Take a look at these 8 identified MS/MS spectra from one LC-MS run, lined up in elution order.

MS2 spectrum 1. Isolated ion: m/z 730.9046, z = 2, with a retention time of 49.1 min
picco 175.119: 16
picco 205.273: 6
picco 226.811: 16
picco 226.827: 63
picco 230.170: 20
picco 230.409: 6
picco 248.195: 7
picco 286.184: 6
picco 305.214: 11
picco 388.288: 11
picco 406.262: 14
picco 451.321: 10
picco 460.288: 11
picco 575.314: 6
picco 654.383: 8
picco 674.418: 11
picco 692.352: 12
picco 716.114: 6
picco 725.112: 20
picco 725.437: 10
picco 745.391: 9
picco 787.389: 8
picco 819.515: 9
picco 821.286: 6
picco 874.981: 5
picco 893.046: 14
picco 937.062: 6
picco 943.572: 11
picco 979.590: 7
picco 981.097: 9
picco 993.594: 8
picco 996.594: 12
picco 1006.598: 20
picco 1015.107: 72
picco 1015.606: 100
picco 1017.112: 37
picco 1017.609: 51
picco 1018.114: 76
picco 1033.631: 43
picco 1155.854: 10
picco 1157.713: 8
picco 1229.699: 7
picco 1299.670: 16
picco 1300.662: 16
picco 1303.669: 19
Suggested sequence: (tmtpro)-QQLPDDATLR 90%
Monoisotopic mass: 1459.7955 Da
Annotation: 175.119 -> y(1), 305.214 -> cleaved tag, 460.288 -> y(4), 674.418 -> b(3), 787.389 -> y(7), 575.314 -> y(5)

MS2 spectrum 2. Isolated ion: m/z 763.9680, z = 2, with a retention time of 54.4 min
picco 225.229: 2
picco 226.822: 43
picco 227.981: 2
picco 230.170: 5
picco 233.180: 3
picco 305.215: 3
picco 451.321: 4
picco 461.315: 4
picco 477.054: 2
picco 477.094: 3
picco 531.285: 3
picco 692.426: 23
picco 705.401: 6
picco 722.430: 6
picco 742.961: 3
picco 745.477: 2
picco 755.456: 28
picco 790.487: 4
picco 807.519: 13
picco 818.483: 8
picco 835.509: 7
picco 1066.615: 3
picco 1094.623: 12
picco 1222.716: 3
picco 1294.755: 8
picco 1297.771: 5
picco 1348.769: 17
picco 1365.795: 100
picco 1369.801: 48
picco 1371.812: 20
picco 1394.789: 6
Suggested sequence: (tmtpro)-RFNIPGSK(tmtpro) 95%
Monoisotopic mass: 1525.9226 Da
Annotation: 755.456 -> parent-NH3 2+, 692.426 -> y(4), 807.519 -> a(4), 818.483 -> b(4)-NH3, 835.509 -> b(4), 722.430 -> b(3), 705.401 -> b(3)-NH3, 461.315 -> b(1), 451.321 -> y(1), 1066.615 -> y(7), 305.215 -> cleaved tag

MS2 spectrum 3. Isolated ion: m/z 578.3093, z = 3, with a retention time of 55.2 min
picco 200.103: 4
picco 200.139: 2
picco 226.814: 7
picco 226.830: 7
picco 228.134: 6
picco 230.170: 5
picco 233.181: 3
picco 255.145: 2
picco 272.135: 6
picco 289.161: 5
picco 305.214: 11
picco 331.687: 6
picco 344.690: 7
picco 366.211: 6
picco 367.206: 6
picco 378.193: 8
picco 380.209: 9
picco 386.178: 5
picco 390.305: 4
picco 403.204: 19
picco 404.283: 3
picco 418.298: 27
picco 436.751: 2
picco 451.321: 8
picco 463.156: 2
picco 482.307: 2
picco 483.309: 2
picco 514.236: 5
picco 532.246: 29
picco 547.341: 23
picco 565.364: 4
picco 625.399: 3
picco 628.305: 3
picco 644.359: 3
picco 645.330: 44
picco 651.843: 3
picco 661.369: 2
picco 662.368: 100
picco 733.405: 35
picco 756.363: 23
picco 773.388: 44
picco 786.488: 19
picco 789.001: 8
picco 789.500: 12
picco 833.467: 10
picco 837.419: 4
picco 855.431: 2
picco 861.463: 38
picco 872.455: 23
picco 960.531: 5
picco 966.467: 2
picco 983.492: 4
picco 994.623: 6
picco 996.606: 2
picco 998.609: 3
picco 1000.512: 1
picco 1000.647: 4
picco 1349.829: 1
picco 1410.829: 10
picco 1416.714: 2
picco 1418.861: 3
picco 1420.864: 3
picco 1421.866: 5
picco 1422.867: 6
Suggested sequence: (tmtpro)-LEDAQVQLENNR 99%
Monoisotopic mass: 1731.9076 Da
Annotation: 662.368 -> b(3), 773.388 -> y(6), 645.330 -> y(5), 861.463 -> b(5), 733.405 -> b(4), 532.246 -> y(4), 418.298 -> b(1), 547.341 -> b(2), 756.363 -> y(6)-NH3, 872.455 -> y(7), 403.204 -> y(3), 305.214 -> cleaved tag, 833.467 -> a(5), 378.193 -> y(6)-H2O 2+, 228.134 -> internal-QV, 272.135 -> y(2)-NH3, 960.531 -> b(6), 386.178 -> y(3)-NH3, 289.161 -> y(2), 514.236 -> y(4)-H2O, 983.492 -> y(8)-NH3, 390.305 -> a(1), 200.103 -> internal-AQ, 628.305 -> y(5)-NH3, 644.359 -> b(3)-H2O, 200.139 -> internal-QV-CO, 855.431 -> y(7)-NH3, 1000.512 -> y(8)

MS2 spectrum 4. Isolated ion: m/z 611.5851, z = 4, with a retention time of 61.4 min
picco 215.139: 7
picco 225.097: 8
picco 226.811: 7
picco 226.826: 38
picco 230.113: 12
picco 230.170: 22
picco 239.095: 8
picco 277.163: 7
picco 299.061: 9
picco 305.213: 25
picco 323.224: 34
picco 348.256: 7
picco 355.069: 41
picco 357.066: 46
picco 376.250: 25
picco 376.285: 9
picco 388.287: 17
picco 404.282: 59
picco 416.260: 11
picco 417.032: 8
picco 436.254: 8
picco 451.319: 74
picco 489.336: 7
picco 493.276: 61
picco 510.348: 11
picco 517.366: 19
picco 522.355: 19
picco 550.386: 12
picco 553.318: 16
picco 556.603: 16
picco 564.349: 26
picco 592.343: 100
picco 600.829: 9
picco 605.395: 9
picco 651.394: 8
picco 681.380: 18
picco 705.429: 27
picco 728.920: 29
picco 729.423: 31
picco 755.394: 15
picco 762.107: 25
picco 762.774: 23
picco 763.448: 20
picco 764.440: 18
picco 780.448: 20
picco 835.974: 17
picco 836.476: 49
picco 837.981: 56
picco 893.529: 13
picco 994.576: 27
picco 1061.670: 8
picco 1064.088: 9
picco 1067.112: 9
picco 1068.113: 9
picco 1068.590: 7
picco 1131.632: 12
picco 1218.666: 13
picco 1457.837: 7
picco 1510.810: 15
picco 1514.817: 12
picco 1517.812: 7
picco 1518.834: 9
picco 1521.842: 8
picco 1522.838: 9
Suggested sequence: (tmtpro)-MGVITQYQSHTLVQHIQR 99%
Monoisotopic mass: 2442.3126 Da
Annotation: 592.343 -> b(3), 493.276 -> b(2), 705.429 -> b(4), 994.576 -> y(8), 564.349 -> a(3), 305.213 -> cleaved tag, 780.448 -> y(6), 681.380 -> y(5), 553.318 -> y(4), 755.394 -> y(12) 2+, 893.529 -> y(7), 1218.666 -> y(10), 1131.632 -> y(9), 416.260 -> y(3), 600.829 -> y(10)-H2O 2+, 436.254 -> b(1), 277.163 -> y(4) 2+

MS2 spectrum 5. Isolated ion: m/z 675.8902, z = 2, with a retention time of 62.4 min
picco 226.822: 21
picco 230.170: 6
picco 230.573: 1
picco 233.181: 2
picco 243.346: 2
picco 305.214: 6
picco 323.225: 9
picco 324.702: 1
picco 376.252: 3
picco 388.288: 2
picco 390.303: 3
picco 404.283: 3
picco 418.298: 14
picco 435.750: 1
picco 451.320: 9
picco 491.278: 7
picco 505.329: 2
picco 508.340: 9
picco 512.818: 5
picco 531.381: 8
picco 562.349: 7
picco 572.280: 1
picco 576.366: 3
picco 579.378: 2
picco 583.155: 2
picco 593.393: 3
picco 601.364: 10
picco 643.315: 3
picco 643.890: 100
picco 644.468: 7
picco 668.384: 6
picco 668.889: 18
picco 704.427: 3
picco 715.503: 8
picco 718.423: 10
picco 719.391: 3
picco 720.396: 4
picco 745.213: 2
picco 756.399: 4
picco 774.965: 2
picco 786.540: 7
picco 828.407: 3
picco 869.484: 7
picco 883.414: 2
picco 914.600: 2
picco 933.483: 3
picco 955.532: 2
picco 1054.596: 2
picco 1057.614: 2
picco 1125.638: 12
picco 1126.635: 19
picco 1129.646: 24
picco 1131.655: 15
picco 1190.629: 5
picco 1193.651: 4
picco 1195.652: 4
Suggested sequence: (tmtpro)-LILAAQM(ox)DR 90%
Monoisotopic mass: 1349.7662 Da
Annotation: 643.890 -> parent-CH4SO 2+, 418.298 -> b(1), 715.503 -> b(4), 531.381 -> b(2), 869.484 -> y(8)-CH4SO, 644.468 -> b(3), 786.540 -> b(5), 305.214 -> cleaved tag, 756.399 -> y(7)-CH4SO, 390.303 -> a(1), 643.315 -> y(6)-CH4SO, 933.483 -> y(8), 914.600 -> b(6), 572.280 -> y(5)-CH4SO

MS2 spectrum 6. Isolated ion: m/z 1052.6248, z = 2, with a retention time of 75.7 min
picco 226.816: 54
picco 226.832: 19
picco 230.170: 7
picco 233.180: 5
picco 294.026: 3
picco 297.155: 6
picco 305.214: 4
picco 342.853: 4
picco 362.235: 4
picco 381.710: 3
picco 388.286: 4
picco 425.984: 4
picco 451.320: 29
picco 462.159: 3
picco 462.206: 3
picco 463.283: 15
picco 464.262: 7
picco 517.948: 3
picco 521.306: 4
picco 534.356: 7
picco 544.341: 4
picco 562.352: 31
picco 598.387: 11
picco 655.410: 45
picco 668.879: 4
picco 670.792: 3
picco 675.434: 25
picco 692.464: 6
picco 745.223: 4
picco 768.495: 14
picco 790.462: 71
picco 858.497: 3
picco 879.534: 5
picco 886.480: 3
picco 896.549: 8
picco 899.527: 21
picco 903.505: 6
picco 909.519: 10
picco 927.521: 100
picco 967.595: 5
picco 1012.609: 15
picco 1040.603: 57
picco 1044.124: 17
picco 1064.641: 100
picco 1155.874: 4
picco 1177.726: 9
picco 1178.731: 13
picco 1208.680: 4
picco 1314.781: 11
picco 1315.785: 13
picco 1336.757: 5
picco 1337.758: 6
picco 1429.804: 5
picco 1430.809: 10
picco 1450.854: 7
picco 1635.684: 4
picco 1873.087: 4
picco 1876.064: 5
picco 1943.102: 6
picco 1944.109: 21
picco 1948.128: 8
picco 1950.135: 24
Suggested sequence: (tmtpro)-GTVIDHIPAQIGFK(tmtpro) 99%
Monoisotopic mass: 2103.2338 Da
Annotation: 927.521 -> b(6), 1064.641 -> y(7), 790.462 -> b(5), 1040.603 -> b(7), 655.410 -> y(3), 562.352 -> b(3), 451.320 -> y(1), 675.434 -> b(4), 899.527 -> a(6), 1012.609 -> a(7), 463.283 -> b(2), 768.495 -> y(4), 1315.785 -> y(9) iso1, 1178.731 -> y(8) iso1, 598.387 -> y(2), 1314.781 -> y(9), 909.519 -> b(6)-H2O, 1177.726 -> y(8), 896.549 -> y(5), 534.356 -> a(3), 1337.758 -> b(10) iso1, 297.155 -> internal-PAQ, 879.534 -> y(5)-NH3, 1336.757 -> b(10), 1429.804 -> y(10), 967.595 -> y(6), 362.235 -> b(1), 668.879 -> b(10) 2+, 544.341 -> b(3)-H2O, 305.214 -> cleaved tag

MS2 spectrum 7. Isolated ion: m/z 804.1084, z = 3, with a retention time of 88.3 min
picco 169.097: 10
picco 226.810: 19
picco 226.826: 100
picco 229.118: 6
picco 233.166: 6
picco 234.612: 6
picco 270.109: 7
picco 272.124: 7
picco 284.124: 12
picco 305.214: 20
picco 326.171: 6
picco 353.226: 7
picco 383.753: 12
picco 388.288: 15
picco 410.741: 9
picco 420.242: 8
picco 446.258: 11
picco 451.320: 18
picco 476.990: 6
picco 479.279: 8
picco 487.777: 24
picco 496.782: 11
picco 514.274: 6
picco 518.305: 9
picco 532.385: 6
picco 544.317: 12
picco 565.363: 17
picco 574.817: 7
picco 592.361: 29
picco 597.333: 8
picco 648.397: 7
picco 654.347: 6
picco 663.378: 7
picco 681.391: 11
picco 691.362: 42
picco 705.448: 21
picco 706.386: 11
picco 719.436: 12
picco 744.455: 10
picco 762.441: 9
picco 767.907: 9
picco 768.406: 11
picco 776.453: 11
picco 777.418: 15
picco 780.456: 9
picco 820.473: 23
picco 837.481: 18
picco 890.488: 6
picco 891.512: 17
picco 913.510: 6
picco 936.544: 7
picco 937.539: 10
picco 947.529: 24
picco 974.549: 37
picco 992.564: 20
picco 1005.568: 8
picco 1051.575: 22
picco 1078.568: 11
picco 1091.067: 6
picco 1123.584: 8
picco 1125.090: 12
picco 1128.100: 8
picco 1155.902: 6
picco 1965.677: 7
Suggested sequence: (tmtpro)-AFASVGVDPALMGIAPVYATR 90%
Monoisotopic mass: 2409.3051 Da
Annotation: 947.529 -> y(9), 1051.575 -> b(8), 305.214 -> cleaved tag, 837.481 -> b(6), 777.418 -> y(7), 706.386 -> y(6), 681.391 -> b(4), 1078.568 -> y(10), 762.441 -> b(5)-H2O, 780.456 -> b(5), 936.544 -> b(7), 663.378 -> b(4)-H2O

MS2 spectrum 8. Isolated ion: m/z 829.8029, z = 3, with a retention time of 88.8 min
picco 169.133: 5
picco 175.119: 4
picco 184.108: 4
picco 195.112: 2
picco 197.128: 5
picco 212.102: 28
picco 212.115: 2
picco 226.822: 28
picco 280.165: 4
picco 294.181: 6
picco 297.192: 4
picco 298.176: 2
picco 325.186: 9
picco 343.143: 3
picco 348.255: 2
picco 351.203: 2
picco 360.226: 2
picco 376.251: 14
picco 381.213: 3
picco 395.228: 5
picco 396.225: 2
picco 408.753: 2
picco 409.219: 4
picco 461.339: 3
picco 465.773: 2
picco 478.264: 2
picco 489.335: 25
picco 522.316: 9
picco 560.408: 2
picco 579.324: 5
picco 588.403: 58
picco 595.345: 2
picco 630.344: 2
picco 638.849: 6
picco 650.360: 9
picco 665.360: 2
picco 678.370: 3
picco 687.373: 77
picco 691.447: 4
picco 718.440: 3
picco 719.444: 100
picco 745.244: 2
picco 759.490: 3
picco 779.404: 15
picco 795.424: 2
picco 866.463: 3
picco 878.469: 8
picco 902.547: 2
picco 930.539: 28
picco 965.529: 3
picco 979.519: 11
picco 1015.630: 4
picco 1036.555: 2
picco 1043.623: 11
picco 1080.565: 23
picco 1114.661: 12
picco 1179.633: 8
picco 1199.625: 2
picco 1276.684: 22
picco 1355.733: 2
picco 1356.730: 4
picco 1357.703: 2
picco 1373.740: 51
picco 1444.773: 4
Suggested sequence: (tmtpro)-AIVMPNLAPPVTTVEAAVAYR 99%
Monoisotopic mass: 2486.3892 Da
Annotation: 719.444 -> b(4), 687.373 -> y(13) 2+, 588.403 -> b(3), 1373.740 -> y(13), 212.102 -> internal-PN, 930.539 -> b(6), 489.335 -> b(2), 1080.565 -> y(10), 1276.684 -> y(12), 779.404 -> y(7), 376.251 -> b(1), 1114.661 -> b(8), 1043.623 -> b(7), 979.519 -> y(9), 650.360 -> y(6), 325.186 -> internal-PNL, 1179.633 -> y(11), 878.469 -> y(8), 294.181 -> internal-PPV, 638.849 -> y(12) 2+, 169.133 -> internal-PV-CO, 197.128 -> internal-PV, 395.228 -> internal-PPVT, 579.324 -> y(5), 1015.630 -> a(7), 691.447 -> a(4), 280.165 -> internal-PVT-H2O, 1444.773 -> y(14), 184.108 -> internal-PN-CO, 409.219 -> y(3), 175.119 -> y(1), 678.370 -> y(13)-H2O 2+, 461.339 -> a(2), 343.143 -> internal-MPN, 298.176 -> internal-PVT, 396.225 -> internal-PNLA, 902.547 -> a(6), 595.345 -> internal-PPVTTV, 560.408 -> a(3), 348.255 -> a(1), 1355.733 -> y(13)-H2O, 195.112 -> internal-PP

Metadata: For digestion, trypsin was used. Note that the instrument was Orbitrap Fusion Lumos.